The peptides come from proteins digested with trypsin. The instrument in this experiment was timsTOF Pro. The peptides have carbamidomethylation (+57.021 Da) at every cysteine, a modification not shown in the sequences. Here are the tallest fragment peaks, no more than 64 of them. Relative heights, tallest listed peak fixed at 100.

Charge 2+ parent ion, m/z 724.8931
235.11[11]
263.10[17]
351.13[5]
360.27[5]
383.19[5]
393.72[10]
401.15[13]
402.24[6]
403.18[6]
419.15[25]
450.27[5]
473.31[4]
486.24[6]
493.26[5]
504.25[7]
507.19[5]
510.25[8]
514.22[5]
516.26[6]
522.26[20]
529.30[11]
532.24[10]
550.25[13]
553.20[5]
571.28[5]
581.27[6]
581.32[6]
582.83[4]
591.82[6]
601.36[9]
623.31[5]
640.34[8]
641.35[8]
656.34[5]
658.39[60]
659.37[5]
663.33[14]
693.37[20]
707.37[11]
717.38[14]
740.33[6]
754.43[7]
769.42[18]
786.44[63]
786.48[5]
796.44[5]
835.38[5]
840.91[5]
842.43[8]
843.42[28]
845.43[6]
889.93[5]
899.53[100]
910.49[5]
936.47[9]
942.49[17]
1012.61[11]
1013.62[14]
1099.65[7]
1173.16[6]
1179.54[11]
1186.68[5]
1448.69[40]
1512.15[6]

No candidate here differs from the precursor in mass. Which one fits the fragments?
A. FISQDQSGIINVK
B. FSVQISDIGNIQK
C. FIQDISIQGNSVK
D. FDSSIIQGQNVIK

D fits best.

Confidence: very high
Explained peaks: 235.11 is a2; 263.10 is b2; 393.72 is y7 2+; 403.18 is int(DSSI); 419.15 is b4-H2O; 450.27 is y8 2+; 473.31 is y4; 522.26 is a5; 532.24 is b5-H2O; 550.25 is b5; 601.36 is y5; 658.39 is y6; 663.33 is b6; 769.42 is y7-NH3; 786.44 is y7; 899.53 is y8; 1012.61 is y9; 1013.62 is y9 13C; 1099.65 is y10; 1186.68 is y11